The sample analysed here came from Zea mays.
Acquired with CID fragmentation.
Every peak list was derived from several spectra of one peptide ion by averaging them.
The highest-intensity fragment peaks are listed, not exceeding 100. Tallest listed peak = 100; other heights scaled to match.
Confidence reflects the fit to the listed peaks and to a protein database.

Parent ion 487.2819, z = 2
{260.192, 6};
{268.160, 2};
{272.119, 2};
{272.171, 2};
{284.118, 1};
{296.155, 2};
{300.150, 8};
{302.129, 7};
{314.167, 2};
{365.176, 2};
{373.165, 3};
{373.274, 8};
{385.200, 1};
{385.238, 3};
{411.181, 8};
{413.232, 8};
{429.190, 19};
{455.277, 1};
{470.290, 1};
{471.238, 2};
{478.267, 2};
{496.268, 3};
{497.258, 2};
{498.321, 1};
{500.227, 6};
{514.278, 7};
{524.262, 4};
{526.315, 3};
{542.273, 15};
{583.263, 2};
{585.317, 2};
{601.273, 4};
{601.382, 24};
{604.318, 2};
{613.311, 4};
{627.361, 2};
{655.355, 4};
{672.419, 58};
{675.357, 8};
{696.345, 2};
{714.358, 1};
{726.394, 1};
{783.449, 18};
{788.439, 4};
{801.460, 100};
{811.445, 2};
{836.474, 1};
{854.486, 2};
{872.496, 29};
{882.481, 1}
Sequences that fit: {"TAEAIDILK": "99%"}
Mods: none | Elemental formula: C43H76N10O15 | Monoisotopic mass: 972.5492 Da | Bond coverage: 6 of 8 | Protein: Phenylalanine/tyrosine ammonia-lyase (PAL1, Q8VXG7) | Location: 488-496 | Order not shown by the fragments: I5-D6, L8-K9
Annotated peaks:
mz,ion
260.19,y2
272.12,int(AEA)
284.12,b3-H2O
296.16,int(EAI-H2O)
300.15,int(AID)
302.13,b3
314.17,int(EAI)
373.17,b4
373.27,y3
385.20,int(AEAI)
413.23,int(AIDI)
429.19,int(EAID)
455.28,int(IDIL)
470.29,y4-H2O
478.27,precursor-H2O^2+
583.26,b6-H2O
601.27,b6
601.38,y5
672.42,y6
696.35,b7-H2O
714.36,b7
783.45,y7-H2O
801.46,y7
854.49,y8-H2O
872.50,y8